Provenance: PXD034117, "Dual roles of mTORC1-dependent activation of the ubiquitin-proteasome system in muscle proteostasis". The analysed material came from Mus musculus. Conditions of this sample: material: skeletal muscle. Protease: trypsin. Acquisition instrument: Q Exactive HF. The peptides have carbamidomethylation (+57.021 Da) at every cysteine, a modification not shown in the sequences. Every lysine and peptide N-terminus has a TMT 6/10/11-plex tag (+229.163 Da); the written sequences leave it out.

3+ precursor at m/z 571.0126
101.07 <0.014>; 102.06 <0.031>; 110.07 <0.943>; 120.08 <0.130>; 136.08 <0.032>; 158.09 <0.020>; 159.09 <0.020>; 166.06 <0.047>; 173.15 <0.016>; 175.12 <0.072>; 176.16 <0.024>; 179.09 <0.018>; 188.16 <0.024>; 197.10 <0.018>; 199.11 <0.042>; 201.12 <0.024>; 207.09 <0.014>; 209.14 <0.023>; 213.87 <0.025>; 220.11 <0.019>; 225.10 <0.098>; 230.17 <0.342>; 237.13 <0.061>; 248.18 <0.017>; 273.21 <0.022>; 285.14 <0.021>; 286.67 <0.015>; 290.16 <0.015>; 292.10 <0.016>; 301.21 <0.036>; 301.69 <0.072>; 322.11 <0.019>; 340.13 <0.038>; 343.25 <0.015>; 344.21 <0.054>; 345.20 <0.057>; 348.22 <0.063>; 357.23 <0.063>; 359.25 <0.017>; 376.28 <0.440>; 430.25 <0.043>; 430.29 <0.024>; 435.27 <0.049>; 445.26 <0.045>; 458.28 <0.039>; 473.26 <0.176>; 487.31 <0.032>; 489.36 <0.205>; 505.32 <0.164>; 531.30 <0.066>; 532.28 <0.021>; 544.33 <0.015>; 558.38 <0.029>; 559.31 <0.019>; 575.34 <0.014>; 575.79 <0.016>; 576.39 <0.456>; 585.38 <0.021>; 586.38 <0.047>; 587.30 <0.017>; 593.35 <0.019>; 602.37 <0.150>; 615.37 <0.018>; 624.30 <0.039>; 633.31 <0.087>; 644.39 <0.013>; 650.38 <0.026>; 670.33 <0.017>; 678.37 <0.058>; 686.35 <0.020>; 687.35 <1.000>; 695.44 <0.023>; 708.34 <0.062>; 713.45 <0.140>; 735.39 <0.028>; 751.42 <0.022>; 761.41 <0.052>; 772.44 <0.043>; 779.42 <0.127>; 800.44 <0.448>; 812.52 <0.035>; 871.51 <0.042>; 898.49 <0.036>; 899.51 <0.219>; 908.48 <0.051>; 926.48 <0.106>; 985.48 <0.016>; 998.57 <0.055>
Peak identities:
376.28: y1+
489.36: y2+
576.39: y3+
713.45: y4+
357.23: y4++
812.52: y5+
344.21: b1+
473.26: b2+
687.35: b4+
800.44: b5+
899.51: b6+
998.57: b7+
359.25: y1-NH3+
558.38: y3-H2O+
695.44: y4-H2O+
348.22: y4-H2O++
670.33: b4-NH3+
445.26: a2+
544.33: a3+
772.44: a5+
871.51: a6+
197.10: internal HS-CO
201.12: internal SL
207.09: internal HS-H2O
209.14: internal VH-CO
225.10: internal HS
237.13: internal VH
102.06: E immonium
110.07: H immonium
230.17: cleaved tag
Sequence: NEVDLVVHSLK
Confidence in the match: very high
Mods: only the fixed ones; Monoisotopic mass: 1710.0082 Da; Mass error: +4.6 ppm; Matched intensity: 69%; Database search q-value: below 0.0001; Measured neutral mass: 1710.016 Da; Order not fixed by the main ion series: V3-D4